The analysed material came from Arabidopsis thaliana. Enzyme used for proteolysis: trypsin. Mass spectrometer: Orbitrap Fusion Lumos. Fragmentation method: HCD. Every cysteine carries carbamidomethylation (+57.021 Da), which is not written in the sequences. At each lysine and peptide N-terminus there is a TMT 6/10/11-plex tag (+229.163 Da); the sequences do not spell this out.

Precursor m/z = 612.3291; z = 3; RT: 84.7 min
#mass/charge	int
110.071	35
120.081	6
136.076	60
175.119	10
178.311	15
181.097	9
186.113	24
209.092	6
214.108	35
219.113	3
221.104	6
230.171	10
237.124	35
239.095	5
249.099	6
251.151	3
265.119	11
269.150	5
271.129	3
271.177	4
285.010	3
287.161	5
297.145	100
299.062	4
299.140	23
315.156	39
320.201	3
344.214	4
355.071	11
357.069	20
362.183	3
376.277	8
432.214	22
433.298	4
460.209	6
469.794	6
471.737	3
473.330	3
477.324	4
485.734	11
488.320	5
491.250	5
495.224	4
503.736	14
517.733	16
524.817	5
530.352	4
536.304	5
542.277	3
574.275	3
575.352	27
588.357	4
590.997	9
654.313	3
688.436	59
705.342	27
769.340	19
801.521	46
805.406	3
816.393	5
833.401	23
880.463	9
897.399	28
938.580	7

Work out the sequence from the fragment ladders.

Charge 3+ and m/z 612.3291 put the neutral mass of the precursor at 1833.965 Da.

y series, C-terminal residue first, counted from water plus a proton (19.018):
y1 175.119: +156.101 = R
y? 488.320: +313.201 = a gap of unknown composition
y? 575.352: +87.032 = S
y? 688.436: +113.084 = L/I
y? 801.521: +113.085 = L/I
y? 938.580: +137.059 = H
From: last y ion; to: whole peptide (MH+); difference: 896.39 = a gap of unknown composition

b ladder, read from the N-terminal end, beginning with a proton (1.007):
b1 344.214: +343.207 = N with the terminal +229.16
b2 491.250: +147.036 = M(+15.99)
b3 654.313: +163.063 = Y
b4 769.340: +115.027 = D
b5 897.399: +128.059 = Q

That gives NM(ox)YDQHLLS<313.201>R; these steps do not settle the rest. Any L could be I.

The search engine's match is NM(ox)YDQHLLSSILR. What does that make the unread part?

Gap 313.201 -> SIL (313.200)
Calculated mass 1833.961 Da; observed 1833.965 Da.

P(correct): 99%
Assigned peaks: 175.119 (y_1), 488.320 (y_4), 575.352 (y_5), 688.436 (y_6), 801.521 (y_7), 938.580 (y_8), 469.794 (y_8^2), 344.214 (b_1), 491.250 (b_2), 654.313 (b_3), 769.340 (b_4), 897.399 (b_5), 517.733 (b_6^2), 574.275 (b_7^2), 271.177 (y_2-NH3), 524.817 (y_9-H2O^2), 705.342 (b_4-CH4SO), 833.401 (b_5-CH4SO), 590.997 (p-CH4SO^3), 110.071 (imm H), 136.076 (imm Y), 230.171 (tag ion)